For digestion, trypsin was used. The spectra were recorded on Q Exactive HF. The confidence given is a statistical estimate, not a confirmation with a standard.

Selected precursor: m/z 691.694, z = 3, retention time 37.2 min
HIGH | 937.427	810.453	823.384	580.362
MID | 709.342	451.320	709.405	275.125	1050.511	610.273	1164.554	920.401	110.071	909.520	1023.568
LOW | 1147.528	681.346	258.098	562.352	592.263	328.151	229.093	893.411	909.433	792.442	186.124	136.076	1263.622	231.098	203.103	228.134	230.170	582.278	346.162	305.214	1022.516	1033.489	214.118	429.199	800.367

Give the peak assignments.
451.320 y1; 580.362 y2; 709.405 y3; 810.453 y4; 909.520 y5; 1023.568 y6; 275.125 b2; 346.162 b3; 610.273 b5; 709.342 b6; 823.384 b7; 937.427 b8; 1050.511 b9; 1164.554 b10; 1263.622 b11; 562.352 y2-H2O; 792.442 y4-H2O; 328.151 b3-H2O; 429.199 b4-H2O; 592.263 b5-H2O; 920.401 b8-NH3; 1033.489 b9-NH3; 1147.528 b10-NH3; 582.278 a5; 681.346 a6; 909.433 a8; 1022.516 a9; 186.124 int(VN-CO); 203.103 int(TE-CO); 214.118 int(VN); 228.134 int(NL); 229.093 int(NN); 231.098 int(TE); 110.071 imm H; 136.076 imm Y; 305.214 intact tag

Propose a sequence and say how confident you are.
HHATYVNNLNVTEEK[+304.2071], high

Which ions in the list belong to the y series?
y1, y2, y3, y4, y5 and y6.

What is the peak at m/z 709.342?
m/z 709.342 corresponds to b6, i.e. the first 6 residues (HHATYV), charge 1+.

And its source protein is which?
Superoxide dismutase [Mn], mitochondrial (Sod2, P07895), residues 54 to 68 (not unique: other genes encoding it, 1).